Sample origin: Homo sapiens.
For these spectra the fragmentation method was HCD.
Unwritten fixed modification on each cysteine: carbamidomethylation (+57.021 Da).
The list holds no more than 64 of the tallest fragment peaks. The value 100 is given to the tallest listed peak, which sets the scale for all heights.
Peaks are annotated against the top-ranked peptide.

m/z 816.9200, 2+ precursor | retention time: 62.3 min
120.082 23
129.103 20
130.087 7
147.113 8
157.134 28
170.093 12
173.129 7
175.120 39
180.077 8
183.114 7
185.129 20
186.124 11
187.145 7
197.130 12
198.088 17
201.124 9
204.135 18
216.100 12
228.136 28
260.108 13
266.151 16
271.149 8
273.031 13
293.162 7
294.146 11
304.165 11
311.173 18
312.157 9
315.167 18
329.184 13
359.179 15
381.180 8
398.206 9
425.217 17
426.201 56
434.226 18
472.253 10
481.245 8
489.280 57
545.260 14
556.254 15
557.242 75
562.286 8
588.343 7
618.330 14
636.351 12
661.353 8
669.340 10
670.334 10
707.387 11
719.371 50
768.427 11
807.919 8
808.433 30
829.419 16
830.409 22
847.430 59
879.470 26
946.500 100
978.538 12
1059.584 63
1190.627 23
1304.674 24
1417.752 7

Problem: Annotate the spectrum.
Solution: internal-SL-CO (173.129), y1 (175.120), internal-SL-H2O (183.114), internal-GK (186.124), b2-H2O (198.088), internal-SL (201.124), b2 (216.100), internal-LN (228.136), y2 (304.165), b3-H2O (311.173), b3-NH3 (312.157), internal-SLN (315.167), b3 (329.184), internal-LNM (359.179), b4-H2O (425.217), b4-NH3 (426.201), y4-NH3 (472.253), y4 (489.280), b5-H2O (556.254), b5-NH3 (557.242), b6-H2O (669.340), y6 (719.371), precursor-H2O²⁺ (807.919), y7-H2O (829.419), y7-NH3 (830.409), y7 (847.430), y8 (946.500), y9 (1059.584), y10 (1190.627), y11 (1304.674), y12 (1417.752)

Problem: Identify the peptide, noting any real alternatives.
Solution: QSLNMLVQTEGKER
Probability: 90%